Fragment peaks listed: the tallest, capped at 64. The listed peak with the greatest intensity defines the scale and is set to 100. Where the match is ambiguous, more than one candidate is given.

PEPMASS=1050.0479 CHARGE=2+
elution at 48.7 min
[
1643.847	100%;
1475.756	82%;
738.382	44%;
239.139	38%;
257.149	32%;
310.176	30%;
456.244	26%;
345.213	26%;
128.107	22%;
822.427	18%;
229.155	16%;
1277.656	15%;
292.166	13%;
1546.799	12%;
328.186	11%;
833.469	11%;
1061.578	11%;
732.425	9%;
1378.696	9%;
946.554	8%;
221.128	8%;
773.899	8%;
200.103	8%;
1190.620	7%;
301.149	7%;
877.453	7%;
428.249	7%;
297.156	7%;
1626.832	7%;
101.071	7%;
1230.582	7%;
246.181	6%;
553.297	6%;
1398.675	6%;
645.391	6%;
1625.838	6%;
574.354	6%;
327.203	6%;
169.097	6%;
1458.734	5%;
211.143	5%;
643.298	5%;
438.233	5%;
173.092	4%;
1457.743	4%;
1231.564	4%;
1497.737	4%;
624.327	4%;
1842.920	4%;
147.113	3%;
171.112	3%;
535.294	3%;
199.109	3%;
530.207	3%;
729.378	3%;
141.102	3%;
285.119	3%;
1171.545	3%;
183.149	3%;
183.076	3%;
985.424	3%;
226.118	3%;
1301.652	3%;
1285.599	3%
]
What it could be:
1) [+42.0106]-LTAQPAPTSEDLTSATNIVK	almost certain
Modifications: acetylation on the N-terminus
Monoisotopic mass: 2098.0794 Da
Cleavages seen: 16 of 19
From protein: Alpha-2-macroglobulin (A2M, P01023)
Residues: 1217-1236
Organism: Homo sapiens
Measured neutral mass: 2098.081 Da
Stretches of unproven order: L1-T2, T16-I18
Fragment annotation: 147.113 = y(1), 246.181 = y(2), 574.354 = y(5), 645.391 = y(6), 732.425 = y(7), 833.469 = y(8), 946.554 = y(9), 1061.578 = y(10), 1190.620 = y(11), 1277.656 = y(12), 1378.696 = y(13), 1475.756 = y(14), 738.382 = y(14)²⁺, 1546.799 = y(15), 773.899 = y(15)²⁺, 1643.847 = y(16), 1842.920 = y(18), 257.149 = b(2), 328.186 = b(3), 456.244 = b(4), 553.297 = b(5), 624.327 = b(6), 822.427 = b(8), 1457.743 = y(14)-H2O, 1458.734 = y(14)-NH3, 729.378 = y(14)-H2O²⁺, 1625.838 = y(16)-H2O, 1626.832 = y(16)-NH3, 877.453 = y(17)-H2O²⁺, 239.139 = b(2)-H2O, 310.176 = b(3)-H2O, 438.233 = b(4)-H2O, 128.107 = a(1), 229.155 = a(2), 428.249 = a(4), 141.102 = int PA-CO, 169.097 = int PA, 171.112 = int PT-CO, 173.092 = int TA, 199.109 = int PT, 200.103 = int AQ, 226.118 = int QP, 297.156 = int AQP, 301.149 = int TAQ, 327.203 = int NIV, 530.207 = int PTSED, 101.071 = immonium Q

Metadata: Biological source: Homo sapiens. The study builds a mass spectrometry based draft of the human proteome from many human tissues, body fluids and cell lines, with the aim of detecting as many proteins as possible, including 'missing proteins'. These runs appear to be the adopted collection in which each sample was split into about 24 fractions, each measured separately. Fragmentation was carried out by HCD.